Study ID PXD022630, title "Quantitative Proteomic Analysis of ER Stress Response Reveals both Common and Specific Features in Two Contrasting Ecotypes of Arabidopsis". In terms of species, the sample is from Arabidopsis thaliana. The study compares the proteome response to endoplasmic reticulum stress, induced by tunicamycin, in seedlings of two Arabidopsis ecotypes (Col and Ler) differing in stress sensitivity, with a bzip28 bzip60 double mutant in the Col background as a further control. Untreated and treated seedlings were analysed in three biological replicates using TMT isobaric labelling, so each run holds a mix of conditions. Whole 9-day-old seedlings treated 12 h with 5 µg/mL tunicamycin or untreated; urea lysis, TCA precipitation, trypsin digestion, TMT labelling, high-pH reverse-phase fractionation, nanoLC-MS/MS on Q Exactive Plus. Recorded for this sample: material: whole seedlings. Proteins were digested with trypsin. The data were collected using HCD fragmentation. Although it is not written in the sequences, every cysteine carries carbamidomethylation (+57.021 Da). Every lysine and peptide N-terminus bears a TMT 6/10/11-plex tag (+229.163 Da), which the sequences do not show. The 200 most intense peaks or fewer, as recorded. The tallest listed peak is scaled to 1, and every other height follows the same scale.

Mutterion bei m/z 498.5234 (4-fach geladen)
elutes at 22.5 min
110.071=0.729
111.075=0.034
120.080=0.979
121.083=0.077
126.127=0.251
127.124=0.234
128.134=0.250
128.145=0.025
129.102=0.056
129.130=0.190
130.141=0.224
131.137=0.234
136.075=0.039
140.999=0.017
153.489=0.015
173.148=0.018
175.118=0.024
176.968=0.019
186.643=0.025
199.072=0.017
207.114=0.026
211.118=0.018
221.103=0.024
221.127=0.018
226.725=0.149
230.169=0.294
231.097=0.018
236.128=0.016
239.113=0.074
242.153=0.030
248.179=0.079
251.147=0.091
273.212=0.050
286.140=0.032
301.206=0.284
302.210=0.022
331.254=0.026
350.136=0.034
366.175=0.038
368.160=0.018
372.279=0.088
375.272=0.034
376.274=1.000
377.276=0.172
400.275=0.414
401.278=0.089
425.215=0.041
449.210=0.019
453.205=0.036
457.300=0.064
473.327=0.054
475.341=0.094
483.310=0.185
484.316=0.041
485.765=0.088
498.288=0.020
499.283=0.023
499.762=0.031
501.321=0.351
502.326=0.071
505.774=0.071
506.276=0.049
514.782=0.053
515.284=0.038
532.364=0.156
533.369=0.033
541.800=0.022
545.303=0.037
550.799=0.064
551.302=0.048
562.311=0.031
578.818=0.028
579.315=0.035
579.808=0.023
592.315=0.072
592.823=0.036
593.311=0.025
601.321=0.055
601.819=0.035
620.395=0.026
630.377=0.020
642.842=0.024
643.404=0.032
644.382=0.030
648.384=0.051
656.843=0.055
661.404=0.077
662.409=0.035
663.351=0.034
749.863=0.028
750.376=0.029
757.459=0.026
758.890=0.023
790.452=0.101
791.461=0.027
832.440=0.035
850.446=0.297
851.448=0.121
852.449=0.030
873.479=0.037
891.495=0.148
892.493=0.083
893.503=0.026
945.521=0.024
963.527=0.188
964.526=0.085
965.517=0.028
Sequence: AVTFSDLHTEEGVK
How sure: 0.99
Calculated mass: 1990.0777 Da | Precursor mass error: -6.6 ppm | Intensity explained: 89% | Measured neutral mass: 1990.064 Da
What each peak is: 110.071 immonium H, 111.075 immonium H iso1, 120.080 immonium F, 121.083 immonium F iso1, 126.127 tag reporter, 127.124 tag reporter, 128.134 tag reporter, 129.130 tag reporter, 130.141 tag reporter, 131.137 tag reporter, 211.118 internal HT-28, 221.103 internal HT-18, 230.169 cleaved tag, 231.097 internal TE, 239.113 internal HT, 251.147 internal LH, 273.212 a1, 286.140 internal EGV, 301.206 b1, 302.210 b1 iso1, 350.136 internal FSD, 366.175 internal DLH, 368.160 internal HTE, 372.279 a2, 376.274 y1, 377.276 y1 iso1, 400.275 b2, 401.278 b2 iso1, 453.205 internal SDLH, 473.327 a3, 475.341 y2, 483.310 b3-18, 484.316 b3-18 iso1, 501.321 b3, 502.326 b3 iso1, 505.774 y7-18^2, 506.276 y7-18^2 iso1, 514.782 y7^2, 515.284 y7^2 iso1, 532.364 y3, 533.369 y3 iso1, 541.800 b8-18^2, 550.799 b8^2, 551.302 b8^2 iso1, 562.311 y8-18^2, 592.315 b9-18^2, 592.823 b9-18^2 iso1, 601.321 b9^2, 601.819 b9^2 iso1, 620.395 a4, 630.377 b4-18, 643.404 y4-18, 644.382 y4-17, 648.384 b4, 656.843 b10-18^2, 661.404 y4, 662.409 y4 iso1, 663.351 y10-18^2, 749.863 b12-18^2, 750.376 b12-18^2 iso1, 790.452 y5, 791.461 y5 iso1, 832.440 b6-18, 850.446 b6, 851.448 b6 iso1, 852.449 b6 iso2, 873.479 y6-18, 891.495 y6, 892.493 y6 iso1, 893.503 y6 iso2, 945.521 b7-18, 963.527 b7, 964.526 b7 iso1, 965.517 b7 iso2